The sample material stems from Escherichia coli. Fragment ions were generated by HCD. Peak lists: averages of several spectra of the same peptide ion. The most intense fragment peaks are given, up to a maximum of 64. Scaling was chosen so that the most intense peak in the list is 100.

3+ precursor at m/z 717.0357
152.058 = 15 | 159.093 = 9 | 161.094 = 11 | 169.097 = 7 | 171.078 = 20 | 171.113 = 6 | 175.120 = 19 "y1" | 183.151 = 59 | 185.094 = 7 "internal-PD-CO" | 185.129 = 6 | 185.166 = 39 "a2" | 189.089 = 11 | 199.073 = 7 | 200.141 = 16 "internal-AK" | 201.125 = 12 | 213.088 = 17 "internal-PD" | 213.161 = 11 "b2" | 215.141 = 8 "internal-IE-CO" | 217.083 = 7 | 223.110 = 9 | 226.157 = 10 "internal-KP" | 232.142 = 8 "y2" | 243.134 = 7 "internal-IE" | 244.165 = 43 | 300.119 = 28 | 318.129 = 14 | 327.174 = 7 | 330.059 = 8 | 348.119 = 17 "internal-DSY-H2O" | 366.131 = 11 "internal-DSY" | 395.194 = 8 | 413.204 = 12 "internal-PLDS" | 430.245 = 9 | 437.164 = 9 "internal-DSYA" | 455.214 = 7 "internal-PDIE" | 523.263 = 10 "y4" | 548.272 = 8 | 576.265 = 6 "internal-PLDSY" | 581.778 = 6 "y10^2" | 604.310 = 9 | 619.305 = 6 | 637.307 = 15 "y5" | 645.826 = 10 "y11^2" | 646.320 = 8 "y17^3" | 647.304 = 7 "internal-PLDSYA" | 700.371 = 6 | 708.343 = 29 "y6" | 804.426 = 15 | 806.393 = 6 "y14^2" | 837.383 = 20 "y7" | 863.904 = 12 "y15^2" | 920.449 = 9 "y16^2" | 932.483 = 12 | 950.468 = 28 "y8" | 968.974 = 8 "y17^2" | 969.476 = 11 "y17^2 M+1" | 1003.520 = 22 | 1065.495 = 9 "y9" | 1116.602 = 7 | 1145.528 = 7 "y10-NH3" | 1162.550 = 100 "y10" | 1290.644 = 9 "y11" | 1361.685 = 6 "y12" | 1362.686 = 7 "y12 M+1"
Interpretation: VLPLDSYAKPDIEANYQGR, probability 99%
Modified residues: none; Bond coverage: 15 of 18; Protein's organism: Escherichia coli; Residues whose order the peaks leave open: V1-L2, S6-Y7, Y16-Q17